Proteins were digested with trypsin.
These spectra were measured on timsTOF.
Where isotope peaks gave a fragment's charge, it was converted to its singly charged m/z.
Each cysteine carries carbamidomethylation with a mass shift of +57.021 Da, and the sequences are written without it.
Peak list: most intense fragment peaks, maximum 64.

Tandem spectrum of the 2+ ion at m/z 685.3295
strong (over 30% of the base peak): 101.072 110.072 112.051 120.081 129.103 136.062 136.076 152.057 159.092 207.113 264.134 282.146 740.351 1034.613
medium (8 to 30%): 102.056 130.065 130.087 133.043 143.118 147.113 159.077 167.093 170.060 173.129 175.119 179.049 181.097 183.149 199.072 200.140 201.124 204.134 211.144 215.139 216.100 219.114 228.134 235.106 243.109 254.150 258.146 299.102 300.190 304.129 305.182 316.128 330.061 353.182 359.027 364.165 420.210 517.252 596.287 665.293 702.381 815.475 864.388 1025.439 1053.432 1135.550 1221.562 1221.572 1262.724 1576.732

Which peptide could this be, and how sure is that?
YASALEDTVDTGK
How sure: 0.99
Also possible: none close

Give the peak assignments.
147.11 [y1] | 204.13 [y2] | 305.18 [y3] | 420.21 [y4] | 864.39 [y8] | 1135.55 [y11] | 235.11 [b2] | 129.10 [y1-H2O] | 130.09 [y1-NH3] | 304.13 [b3-H2O] | 207.11 [a2] | 102.06 [immonium E] | 136.08 [immonium Y]

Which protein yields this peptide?
Protein ABHD15 (Abhd15, Q5F2F2), residues 286 to 298.

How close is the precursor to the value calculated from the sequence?
m/z calculated: 685.3277. Resulting error: +2.6 ppm.

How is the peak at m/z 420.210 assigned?
The signal at m/z 420.210 is annotated y4: the last 4 residues (DTGK), charge 1+.